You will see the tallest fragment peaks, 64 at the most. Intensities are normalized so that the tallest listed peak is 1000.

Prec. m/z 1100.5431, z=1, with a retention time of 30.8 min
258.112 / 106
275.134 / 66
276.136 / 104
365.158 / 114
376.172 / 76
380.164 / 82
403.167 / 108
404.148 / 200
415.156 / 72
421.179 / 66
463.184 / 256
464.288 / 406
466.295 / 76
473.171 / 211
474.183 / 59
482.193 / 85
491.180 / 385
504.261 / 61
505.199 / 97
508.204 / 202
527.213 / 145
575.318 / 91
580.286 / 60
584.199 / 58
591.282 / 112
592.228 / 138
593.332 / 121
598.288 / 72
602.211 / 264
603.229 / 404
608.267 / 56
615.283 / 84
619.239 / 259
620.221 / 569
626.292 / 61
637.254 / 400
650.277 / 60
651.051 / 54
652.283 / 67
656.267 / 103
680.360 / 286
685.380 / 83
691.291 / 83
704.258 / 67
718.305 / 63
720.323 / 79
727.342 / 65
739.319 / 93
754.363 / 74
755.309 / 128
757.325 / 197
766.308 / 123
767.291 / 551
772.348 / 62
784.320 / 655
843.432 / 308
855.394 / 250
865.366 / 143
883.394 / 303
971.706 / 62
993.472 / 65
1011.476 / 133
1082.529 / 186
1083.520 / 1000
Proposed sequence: QEYSEFVKA
Reliability: 99%
Modifications: none
Chemical formula: C50H73N11O17
Cleavages seen: 7 of 8
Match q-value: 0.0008
Protein: Rho GTPase-activating protein 29 (ARHGAP29, Q52LW3)
Protein positions: 461-469
Peak annotations: 258.112 -> b2 | 421.179 -> b3 | 464.288 -> y4 | 491.180 -> b4-NH3 | 508.204 -> b4 | 527.213 -> YSEF internal | 575.318 -> y5-H2O | 593.332 -> y5 | 619.239 -> b5-H2O | 620.221 -> b5-NH3 | 637.254 -> b5 | 680.360 -> y6 | 766.308 -> b6-H2O | 767.291 -> b6-NH3 | 784.320 -> b6 | 843.432 -> y7 | 855.394 -> a7 | 865.366 -> b7-H2O | 883.394 -> b7 | 993.472 -> b8-H2O | 1011.476 -> b8 | 1082.529 -> precursor-H2O | 1083.520 -> precursor-NH3

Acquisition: The sample was taken from Homo sapiens. The sample: material: pancreatic islets; clinical group: non-diabetic donor; treatment: none (untreated); extract: HLA class I-bound peptides (W6/32 immunoprecipitation). Proteolytic digestion was not part of the sample preparation. Instrument = timsTOF SCP.